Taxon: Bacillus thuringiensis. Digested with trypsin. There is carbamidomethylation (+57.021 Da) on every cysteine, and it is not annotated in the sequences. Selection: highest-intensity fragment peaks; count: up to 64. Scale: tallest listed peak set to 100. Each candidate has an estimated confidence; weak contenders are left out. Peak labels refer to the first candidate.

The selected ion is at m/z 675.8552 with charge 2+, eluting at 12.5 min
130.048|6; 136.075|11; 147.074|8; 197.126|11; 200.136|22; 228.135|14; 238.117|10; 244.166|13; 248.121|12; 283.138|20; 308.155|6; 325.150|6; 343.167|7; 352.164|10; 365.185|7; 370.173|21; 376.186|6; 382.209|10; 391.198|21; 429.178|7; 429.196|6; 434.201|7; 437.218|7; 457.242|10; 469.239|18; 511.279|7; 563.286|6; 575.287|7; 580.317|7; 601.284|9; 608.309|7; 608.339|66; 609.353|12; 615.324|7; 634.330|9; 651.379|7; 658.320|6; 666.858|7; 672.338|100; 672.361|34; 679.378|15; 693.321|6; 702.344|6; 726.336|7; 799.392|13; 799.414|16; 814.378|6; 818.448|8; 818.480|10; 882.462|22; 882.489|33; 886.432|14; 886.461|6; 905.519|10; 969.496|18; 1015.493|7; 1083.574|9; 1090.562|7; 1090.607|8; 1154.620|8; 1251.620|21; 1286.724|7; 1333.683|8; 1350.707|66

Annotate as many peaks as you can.
y6	672.338
parent	1350.707
y6-64	608.339
y8	882.489
int PANS	370.173
y3	391.198
y12	1251.620
int PAN	283.138
b5	469.239
y9	969.496
b7	679.378
y2	244.166
b2	197.126
y8-64	818.480
b4	382.209
b4-17	365.185
a7	651.379
int PPSM[+15.9949]	429.178
parent-18^2	666.858
y5	575.287

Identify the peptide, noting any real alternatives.
VPANSPIPPSM[+15.9949]PK, confident

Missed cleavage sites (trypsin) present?
None were missed.

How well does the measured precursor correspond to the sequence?
Calculated m/z 675.8579 implies an error of -4.1 ppm.

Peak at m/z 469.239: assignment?
Ion: b5. m/z: 469.239. Corresponds to the first 5 residues (VPANS), charge 1+.

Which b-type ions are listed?
b2, b4, b5 and b7.